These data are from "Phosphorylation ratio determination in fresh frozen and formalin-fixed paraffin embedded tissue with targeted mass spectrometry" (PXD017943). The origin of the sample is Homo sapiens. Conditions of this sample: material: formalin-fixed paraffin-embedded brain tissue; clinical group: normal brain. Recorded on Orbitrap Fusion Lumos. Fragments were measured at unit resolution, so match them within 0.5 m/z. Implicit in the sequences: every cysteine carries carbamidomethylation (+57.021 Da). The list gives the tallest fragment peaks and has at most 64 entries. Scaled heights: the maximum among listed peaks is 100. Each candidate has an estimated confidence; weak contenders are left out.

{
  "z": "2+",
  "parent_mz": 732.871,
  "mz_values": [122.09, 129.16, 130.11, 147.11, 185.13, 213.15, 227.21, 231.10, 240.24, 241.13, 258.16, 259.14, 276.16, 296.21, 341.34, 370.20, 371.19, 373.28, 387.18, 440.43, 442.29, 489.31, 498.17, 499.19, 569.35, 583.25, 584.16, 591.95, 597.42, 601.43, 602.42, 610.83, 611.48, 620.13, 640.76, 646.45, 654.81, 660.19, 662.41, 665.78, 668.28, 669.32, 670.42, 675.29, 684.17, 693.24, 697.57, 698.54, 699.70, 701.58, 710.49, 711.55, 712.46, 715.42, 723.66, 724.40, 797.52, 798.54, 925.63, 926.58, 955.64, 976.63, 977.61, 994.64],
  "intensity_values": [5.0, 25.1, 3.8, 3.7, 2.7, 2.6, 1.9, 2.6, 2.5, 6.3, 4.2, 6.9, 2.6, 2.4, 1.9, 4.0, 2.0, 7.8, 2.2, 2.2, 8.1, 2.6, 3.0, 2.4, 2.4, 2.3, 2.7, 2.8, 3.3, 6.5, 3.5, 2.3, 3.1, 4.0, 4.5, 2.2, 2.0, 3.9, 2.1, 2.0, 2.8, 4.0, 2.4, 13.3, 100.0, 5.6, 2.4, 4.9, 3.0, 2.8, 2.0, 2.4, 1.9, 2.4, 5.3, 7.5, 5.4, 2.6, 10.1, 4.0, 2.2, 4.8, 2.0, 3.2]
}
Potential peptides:
1) SGLDDINPT(+79.97)VLLK - firm, 98%
Modifications: phosphorylation on T9 | Molecular formula: C61H106N15O24P | Monoisotopic mass: 1463.7273 Da | Matched intensity: 42% | Protein: Prostaglandin G/H synthase 2 (PTGS2, P35354) | Position in protein: 586-598 | Taxon: Homo sapiens | Observed mass: 1463.727 Da | Residues whose order the peaks leave open: S1-L3, P8-L12
Peak assignments:
mz,ion
147.11,y1
489.31,y8^2
258.16,b3
601.43,b6
715.42,b7
129.16,y1-H2O
240.24,b3-H2O
583.25,b6-H2O
684.17,precursor-H3PO4^2